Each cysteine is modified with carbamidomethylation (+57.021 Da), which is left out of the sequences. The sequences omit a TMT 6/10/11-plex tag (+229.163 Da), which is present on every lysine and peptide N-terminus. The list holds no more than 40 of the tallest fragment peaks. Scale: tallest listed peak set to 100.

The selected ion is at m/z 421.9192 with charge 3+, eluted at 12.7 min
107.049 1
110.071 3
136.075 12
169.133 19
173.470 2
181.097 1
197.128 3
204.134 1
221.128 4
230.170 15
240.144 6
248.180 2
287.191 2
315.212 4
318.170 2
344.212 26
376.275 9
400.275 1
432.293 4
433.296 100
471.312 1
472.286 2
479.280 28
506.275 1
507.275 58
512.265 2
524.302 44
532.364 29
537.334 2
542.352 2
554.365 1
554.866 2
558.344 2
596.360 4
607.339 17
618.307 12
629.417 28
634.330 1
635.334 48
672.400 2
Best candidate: GGYQPVGK (0.99)
Formula: C52[13C]8H96N12[15N]2O15; Calculated monoisotopic mass: 1262.7389 Da; Matched intensity: 81%; Bonds covered: 7 of 7; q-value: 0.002; Protein match: Putative actin binding protein (CTHT_0059400, G0SER2)
Explained peaks:
107.049 1 ?
110.071 3 ?
136.075 12 imm(Y)
169.133 19 PV-CO internal
173.470 2 ?
181.097 1 ?
197.128 3 PV internal
204.134 1 ?
221.128 4 ?
230.170 15 tag ion
240.144 6 ?
248.180 2 ?
287.191 2 b1
315.212 4 y4++
318.170 2 ?
344.212 26 b2
376.275 9 y1
400.275 1 ?
432.293 4 ?
433.296 100 y2
471.312 1 ?
472.286 2 ?
479.280 28 a3
506.275 1 ?
507.275 58 b3
512.265 2 ?
524.302 44 ?
532.364 29 y3
537.334 2 ?
542.352 2 ?
554.365 1 ?
554.866 2 ?
558.344 2 ?
596.360 4 ?
607.339 17 a4
618.307 12 b4-NH3
629.417 28 y4
634.330 1 ?
635.334 48 b4
672.400 2 ?

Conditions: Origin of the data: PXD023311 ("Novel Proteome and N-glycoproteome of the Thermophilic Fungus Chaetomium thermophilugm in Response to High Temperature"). Sample from Thermochaetoides thermophila. Peptides were produced with trypsin as the protease. How were the spectra acquired? On Q Exactive Plus, using HCD.